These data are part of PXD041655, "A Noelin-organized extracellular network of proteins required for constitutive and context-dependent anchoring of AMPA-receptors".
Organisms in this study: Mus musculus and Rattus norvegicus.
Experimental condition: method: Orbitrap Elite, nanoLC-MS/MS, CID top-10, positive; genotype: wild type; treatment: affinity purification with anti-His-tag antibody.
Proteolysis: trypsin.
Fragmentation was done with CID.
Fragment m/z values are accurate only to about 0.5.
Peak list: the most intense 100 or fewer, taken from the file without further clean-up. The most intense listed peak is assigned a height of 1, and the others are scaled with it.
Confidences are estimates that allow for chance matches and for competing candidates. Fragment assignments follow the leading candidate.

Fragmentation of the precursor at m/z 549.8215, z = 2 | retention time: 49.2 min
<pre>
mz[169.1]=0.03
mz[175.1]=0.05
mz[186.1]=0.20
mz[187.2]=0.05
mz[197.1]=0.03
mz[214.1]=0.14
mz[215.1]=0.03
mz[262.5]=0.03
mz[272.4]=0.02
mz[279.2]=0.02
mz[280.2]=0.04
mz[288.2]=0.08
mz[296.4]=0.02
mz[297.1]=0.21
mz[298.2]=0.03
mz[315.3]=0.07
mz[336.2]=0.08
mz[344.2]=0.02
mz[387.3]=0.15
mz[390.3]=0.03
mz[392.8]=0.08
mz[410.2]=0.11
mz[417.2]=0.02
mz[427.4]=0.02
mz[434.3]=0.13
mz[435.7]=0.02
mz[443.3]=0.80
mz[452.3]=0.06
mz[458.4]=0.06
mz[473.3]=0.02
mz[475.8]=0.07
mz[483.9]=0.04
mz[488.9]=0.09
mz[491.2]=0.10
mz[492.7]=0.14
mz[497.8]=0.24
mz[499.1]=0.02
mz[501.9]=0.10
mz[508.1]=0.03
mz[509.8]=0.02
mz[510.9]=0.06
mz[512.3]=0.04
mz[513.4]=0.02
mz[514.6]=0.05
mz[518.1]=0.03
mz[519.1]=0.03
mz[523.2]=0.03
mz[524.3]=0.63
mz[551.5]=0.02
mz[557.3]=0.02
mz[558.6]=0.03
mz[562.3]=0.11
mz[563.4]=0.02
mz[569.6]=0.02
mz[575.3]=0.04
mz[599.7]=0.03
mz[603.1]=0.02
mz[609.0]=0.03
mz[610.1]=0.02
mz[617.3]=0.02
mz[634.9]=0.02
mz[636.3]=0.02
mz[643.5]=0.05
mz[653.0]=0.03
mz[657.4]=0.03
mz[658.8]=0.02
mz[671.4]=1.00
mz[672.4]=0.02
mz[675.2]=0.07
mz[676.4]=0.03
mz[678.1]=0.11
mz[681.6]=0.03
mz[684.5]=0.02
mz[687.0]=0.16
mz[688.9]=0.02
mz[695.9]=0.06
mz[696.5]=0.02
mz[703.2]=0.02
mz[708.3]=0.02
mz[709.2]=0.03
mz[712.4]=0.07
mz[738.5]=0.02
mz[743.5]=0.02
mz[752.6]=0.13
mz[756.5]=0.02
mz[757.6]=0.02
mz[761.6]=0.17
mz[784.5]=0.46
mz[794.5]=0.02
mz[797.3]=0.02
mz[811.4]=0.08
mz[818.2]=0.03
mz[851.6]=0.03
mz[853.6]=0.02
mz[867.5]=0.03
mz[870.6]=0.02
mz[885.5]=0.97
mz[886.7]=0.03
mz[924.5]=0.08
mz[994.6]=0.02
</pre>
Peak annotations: y1 at 175.1; y2 at 288.2; y3 at 387.3; y4 at 524.3; y5 at 671.4; y5^2 at 336.2; y6 at 784.5; y6^2 at 392.8; y7 at 885.5; y7^2 at 443.3; y8^2 at 492.7; b2 at 214.1; b3 at 315.3; b5 at 575.3; b6 at 712.4; b7 at 811.4; b8 at 924.5; y7-H2O at 867.5; y7-H2O^2 at 434.3; b2-NH3 at 197.1; b3-H2O at 297.1; b4-H2O at 410.2; b5-H2O at 557.3; a2 at 186.1; y5 13C at 672.4; y7 13C at 886.7
Top candidate: NVTLFHVIR (0.99)
Modifications: none
Precursor mass error: -5.6 ppm
Bond coverage: 8 of 8
Precursor neutral mass: 1097.628 Da
Peptide ends: one end was not made by the enzyme
Residues the ladder does not order: none